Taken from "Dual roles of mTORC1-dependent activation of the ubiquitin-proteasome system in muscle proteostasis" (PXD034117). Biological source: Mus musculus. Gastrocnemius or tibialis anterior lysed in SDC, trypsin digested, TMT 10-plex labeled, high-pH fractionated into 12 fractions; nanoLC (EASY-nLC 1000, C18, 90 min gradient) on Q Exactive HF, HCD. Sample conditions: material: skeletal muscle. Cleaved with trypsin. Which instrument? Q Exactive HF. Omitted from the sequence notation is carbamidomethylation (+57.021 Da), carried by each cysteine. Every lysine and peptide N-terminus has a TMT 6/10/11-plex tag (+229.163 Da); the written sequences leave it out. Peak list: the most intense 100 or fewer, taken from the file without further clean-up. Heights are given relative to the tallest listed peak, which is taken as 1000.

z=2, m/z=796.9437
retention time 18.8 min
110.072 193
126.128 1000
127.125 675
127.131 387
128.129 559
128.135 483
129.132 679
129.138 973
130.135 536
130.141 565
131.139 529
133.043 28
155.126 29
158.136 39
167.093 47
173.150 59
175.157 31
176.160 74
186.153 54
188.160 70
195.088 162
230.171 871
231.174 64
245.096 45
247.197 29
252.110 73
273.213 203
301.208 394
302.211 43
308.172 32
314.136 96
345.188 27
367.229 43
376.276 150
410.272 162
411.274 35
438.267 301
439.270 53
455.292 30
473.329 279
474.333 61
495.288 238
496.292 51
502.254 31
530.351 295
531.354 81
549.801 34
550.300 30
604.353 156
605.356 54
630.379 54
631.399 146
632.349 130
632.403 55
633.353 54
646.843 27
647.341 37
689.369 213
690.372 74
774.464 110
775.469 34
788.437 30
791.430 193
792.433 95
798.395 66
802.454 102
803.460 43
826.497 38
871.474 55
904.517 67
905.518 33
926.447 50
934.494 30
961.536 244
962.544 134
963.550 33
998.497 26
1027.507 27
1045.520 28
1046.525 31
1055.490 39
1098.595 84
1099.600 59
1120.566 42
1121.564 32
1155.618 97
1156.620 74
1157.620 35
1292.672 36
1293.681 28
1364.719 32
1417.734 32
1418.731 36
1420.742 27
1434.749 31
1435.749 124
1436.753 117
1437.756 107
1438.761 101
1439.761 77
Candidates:
* AHGHGICTGPK 50%
* AHGHGLCTGPK 50%
Mass alone cannot separate the I and L versions.
Labelled peaks (first sequence): 376.276 y1 | 473.329 y2 | 530.351 y3 | 631.399 y4 | 791.430 y5 | 904.517 y6 | 961.536 y7 | 1098.595 y8 | 549.801 y8²⁺ | 1155.618 y9 | 1292.672 y10 | 646.843 y10²⁺ | 301.208 b1 | 438.267 b2 | 495.288 b3 | 632.349 b4 | 689.369 b5 | 345.188 b5²⁺ | 802.454 b6 | 1045.520 b8-H2O | 273.213 a1 | 410.272 a2 | 604.353 a4 | 774.464 a6 | 167.093 internal-HG-CO | 195.088 internal-HG | 252.110 internal-GHG | 308.172 internal-HGI | 110.072 Imm-H | 133.043 Imm-C(cam) | 230.171 cleaved tag | 126.128 reporter ion | 127.125 reporter ion | 127.131 reporter ion | 128.129 reporter ion | 128.135 reporter ion | 129.132 reporter ion | 129.138 reporter ion | 130.135 reporter ion | 130.141 reporter ion | 131.139 reporter ion | 231.174 cleaved tag+i | 302.211 b1+i | 411.274 a2+i | 439.270 b2+i | 474.333 y2+i | 496.292 b3+i | 531.354 y3+i | 550.300 y8²⁺+i | 605.356 a4+i | 632.403 y4+i | 633.353 b4+i | 647.341 y10²⁺+i | 690.372 b5+i | 775.469 a6+i | 792.433 y5+i | 803.460 b6+i | 905.518 y6+i | 962.544 y7+i | 963.550 y7+2i | 1046.525 b8-H2O+i | 1099.600 y8+i | 1156.620 y9+i | 1157.620 y9+2i | 1293.681 y10+i